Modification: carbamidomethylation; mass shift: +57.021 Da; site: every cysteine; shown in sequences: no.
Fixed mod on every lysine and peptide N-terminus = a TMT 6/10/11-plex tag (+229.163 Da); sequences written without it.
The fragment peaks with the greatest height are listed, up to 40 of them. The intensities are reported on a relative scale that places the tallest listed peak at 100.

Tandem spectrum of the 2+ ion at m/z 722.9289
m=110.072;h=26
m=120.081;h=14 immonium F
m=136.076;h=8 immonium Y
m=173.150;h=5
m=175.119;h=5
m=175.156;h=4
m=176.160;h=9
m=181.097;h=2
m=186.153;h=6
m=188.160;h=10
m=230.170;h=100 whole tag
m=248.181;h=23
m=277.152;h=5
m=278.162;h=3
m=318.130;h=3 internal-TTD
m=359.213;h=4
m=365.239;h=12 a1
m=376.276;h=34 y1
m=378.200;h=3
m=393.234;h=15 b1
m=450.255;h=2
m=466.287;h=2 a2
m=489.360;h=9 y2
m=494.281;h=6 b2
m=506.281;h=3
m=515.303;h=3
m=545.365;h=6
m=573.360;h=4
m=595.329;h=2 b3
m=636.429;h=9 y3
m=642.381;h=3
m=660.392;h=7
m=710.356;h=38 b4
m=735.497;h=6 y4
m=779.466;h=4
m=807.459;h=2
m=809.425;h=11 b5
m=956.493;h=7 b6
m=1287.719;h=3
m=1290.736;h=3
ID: YTTDVFIK (99%)
Mods: only the fixed ones
Formula: C63[13C]8H111N11[15N]2O18
Theoretical neutral mass: 1443.8379 Da
Precursor error: +3.7 ppm
Bond coverage: 7 of 7
Observed mass: 1443.843 Da
Residues the ladder does not order: none

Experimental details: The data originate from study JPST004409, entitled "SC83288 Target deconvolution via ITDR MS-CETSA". Biological source: Plasmodium falciparum. The enzyme used for digestion was trypsin. Run on Q Exactive, fragmented with HCD.